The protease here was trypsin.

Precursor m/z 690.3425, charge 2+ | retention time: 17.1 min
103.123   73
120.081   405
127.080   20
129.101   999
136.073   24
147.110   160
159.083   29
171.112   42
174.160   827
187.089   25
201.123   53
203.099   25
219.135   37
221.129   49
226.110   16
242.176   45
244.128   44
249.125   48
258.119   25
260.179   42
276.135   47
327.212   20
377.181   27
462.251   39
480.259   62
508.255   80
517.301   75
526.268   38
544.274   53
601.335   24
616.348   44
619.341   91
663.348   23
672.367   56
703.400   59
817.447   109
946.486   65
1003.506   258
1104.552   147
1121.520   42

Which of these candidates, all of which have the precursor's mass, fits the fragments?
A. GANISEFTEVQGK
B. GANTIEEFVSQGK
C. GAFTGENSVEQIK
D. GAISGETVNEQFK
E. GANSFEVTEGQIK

Choice C, GAFTGENSVEQIK. b and y ions matched to peaks: 1 for A, 1 for B, 9 for C, 1 for D and 1 for E.

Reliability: high, 99%
Interpreted peaks: {"imm. F": 120.081, "y1-H2O": 129.101, "y1": 147.110, "b3-H2O": 258.119, "b3": 276.135, "b4": 377.181, "y4": 517.301, "y10-NH3++": 544.274, "y6": 703.400, "y7": 817.447, "y8": 946.486, "y9": 1003.506, "y10": 1104.552}